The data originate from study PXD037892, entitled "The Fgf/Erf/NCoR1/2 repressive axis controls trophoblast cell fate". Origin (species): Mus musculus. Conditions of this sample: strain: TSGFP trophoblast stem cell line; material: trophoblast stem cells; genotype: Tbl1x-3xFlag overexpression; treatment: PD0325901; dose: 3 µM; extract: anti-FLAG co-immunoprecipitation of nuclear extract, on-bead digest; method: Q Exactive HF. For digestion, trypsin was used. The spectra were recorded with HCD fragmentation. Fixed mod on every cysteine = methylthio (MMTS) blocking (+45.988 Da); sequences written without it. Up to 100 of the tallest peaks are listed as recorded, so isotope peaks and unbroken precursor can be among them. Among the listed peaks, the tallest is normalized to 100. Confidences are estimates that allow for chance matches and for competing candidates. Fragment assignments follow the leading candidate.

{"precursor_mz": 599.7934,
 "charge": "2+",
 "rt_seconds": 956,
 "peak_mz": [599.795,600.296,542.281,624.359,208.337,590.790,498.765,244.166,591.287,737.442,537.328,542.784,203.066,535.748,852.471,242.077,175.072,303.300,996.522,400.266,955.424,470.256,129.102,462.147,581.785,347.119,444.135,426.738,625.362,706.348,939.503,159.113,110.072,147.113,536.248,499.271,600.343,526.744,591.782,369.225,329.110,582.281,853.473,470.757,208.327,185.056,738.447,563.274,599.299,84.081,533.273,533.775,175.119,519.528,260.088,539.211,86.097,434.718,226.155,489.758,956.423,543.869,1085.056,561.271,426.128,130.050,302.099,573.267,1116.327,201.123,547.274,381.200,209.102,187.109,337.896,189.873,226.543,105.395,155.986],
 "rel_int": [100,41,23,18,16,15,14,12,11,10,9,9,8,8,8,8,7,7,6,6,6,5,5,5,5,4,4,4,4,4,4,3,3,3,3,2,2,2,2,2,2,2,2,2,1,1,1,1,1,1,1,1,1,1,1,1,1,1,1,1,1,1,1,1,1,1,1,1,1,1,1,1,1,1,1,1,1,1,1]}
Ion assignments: 84.081 [immonium K-NH3], 86.097 [immonium L/I], 110.072 [immonium H], 129.102 [y(1)-H2O], 147.113 [y(1)], 175.072 [a(2)], 185.056 [b(2)-H2O], 201.123 [internal LS], 203.066 [b(2)], 226.155 [y(2)-H2O], 242.077 [b(3)-H2O], 244.166 [y(2)], 260.088 [b(3)], 329.110 [b(4)-H2O], 347.119 [b(4)], 369.225 [y(6)^2], 381.200 [internal SHR], 400.266 [y(3)], 426.738 [y(7)^2], 444.135 [b(5)-H2O], 462.147 [b(5)], 470.256 [y(8)^2], 470.757 [y(8)^2 iso1], 489.758 [y(9)-H2O^2], 498.765 [y(9)^2], 499.271 [y(9)^2 iso1], 526.744 [b(10)^2], 533.273 [y(10)-H2O^2], 533.775 [y(10)-H2O^2 iso1], 537.328 [y(4)], 542.281 [y(10)^2], 542.784 [y(10)^2 iso1], 590.790 [precursor-H2O^2], 591.287 [precursor-H2O^2 iso1], 599.795 [precursor^2], 600.296 [precursor^2 iso1], 624.359 [y(5)], 625.362 [y(5) iso1], 737.442 [y(6)], 738.447 [y(6) iso1], 852.471 [y(7)], 853.473 [y(7) iso1], 939.503 [y(8)], 955.424 [b(9)], 956.423 [b(9) iso1], 996.522 [y(9)]
Peptide matches:
- DSGSDLSHRPK (secure)
Molecular formula: C48H79N17O19 | Theoretical neutral mass: 1197.5738 Da | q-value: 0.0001 | Protein match: Histone acetyltransferase KAT7 (Kat7, Q5SVQ0) | Residues: 163-173 | Stretches of unproven order: none